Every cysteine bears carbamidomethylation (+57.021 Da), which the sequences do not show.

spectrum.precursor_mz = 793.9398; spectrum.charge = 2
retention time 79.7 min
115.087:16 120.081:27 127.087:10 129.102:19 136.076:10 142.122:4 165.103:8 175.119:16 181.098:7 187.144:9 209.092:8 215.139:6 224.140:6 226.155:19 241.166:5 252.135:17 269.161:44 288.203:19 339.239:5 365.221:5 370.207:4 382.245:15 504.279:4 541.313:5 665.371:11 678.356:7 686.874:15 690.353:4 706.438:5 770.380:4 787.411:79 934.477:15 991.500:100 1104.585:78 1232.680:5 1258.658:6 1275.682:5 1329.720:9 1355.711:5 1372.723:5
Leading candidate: LTPK(carb)IGFPWSEIR
Probability correct: 90%
Modified residues: carbamylation on K4
Share of listed intensity explained: 74%
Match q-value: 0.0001
From protein: FERM domain-containing protein (DPMN_055454, A0A9D4CQT9)
Location: 234-246
Annotation:
y8	991.500
y6	787.411
y9	1104.585
int. PK(carb)	269.161
Imm-F	120.081
y2	288.203
y1	175.119
y7	934.477
y11 2+	686.874
int. PK(carb)I	382.245
a2	187.144
y11-NH3 2+	678.356
y10-NH3	1258.658
b2	215.139
y11	1372.723
y11-NH3	1355.711
int. PK(carb)-CO	241.166
y10	1275.682
y4	504.279
int. TPK(carb)	370.207
y5	690.353
y6-NH3	770.380

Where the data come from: Source species: Dreissena polymorpha. Proteolysis was carried out with trypsin. Measurements were performed with Q Exactive as the instrument.